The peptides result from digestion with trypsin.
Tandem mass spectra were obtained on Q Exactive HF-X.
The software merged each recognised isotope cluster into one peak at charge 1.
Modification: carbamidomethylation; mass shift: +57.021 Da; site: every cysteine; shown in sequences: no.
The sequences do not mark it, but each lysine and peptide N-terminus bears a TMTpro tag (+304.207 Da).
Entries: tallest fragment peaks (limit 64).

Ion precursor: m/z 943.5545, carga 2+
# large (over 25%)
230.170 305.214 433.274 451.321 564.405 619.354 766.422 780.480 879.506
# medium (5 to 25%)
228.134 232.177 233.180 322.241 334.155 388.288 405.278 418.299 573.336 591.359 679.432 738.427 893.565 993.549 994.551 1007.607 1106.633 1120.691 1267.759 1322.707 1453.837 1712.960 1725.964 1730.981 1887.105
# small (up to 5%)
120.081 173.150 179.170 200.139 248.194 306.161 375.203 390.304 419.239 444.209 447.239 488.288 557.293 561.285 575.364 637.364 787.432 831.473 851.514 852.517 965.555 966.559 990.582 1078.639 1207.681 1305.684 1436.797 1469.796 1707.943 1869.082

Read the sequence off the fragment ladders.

Precursor m/z 943.5545, charge 2+, neutral mass 1885.094 Da.

Stepping through the y ions from the C-terminus, beginning from water plus a proton (19.018):
y1 451.321: +432.303 = K(+304.21)
y2 564.405: +113.084 = L/I
y3 679.432: +115.027 = D
y4 780.480: +101.048 = T
y5 893.565: +113.085 = L/I
y6 1007.607: +114.042 = N
y7 1120.691: +113.084 = L/I
y8 1267.759: +147.068 = F
y9 1453.837: +186.078 = W
Mass difference, last y ion to MH+: 432.26 = Q with the terminal +304.21

Reading the b ions from the N-terminus, with a proton (1.007) as the start:
b1 433.274: +432.267 = Q with the terminal +304.21
b2 619.354: +186.080 = W
b3 766.422: +147.068 = F
b4 879.506: +113.084 = L/I
b5 993.549: +114.043 = N
b6 1106.633: +113.084 = L/I
b7 1207.681: +101.048 = T
b8 1322.707: +115.026 = D
From the final b ion to the whole peptide (MH+ minus water): 545.38 = a mass that would fit K(+304.21) + L/I

The match is the peptide QWFINITDIK. Its calculated mass is 1885.096 Da. Telling L from I takes more than these masses.

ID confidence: 99%
Peak assignments:
b(1): 433.274
b(3): 766.422
y(1): 451.321
y(2): 564.405
b(2): 619.354
b(4): 879.506
whole tag: 305.214
y(4): 780.480
a(1): 405.278
a(3): 738.427
a(2): 591.359
y(6): 1007.607
b(8): 1322.707
y(3): 679.432
b(5): 993.549
b(6): 1106.633
y(5): 893.565
y(7): 1120.691
WF internal: 334.155
IN internal: 228.134
y(8): 1267.759
y(9): 1453.837
WF-CO internal: 306.161
FIN internal: 375.203
b(8)-NH3: 1305.684
immonium F: 120.081
IN-CO internal: 200.139
NITD internal: 444.209
b(7): 1207.681
a(6): 1078.639
a(4)+i: 852.517
a(4): 851.514
y(6)-NH3: 990.582
WFIN internal: 561.285
WFI internal: 447.239
FINI internal: 488.288
a(5): 965.555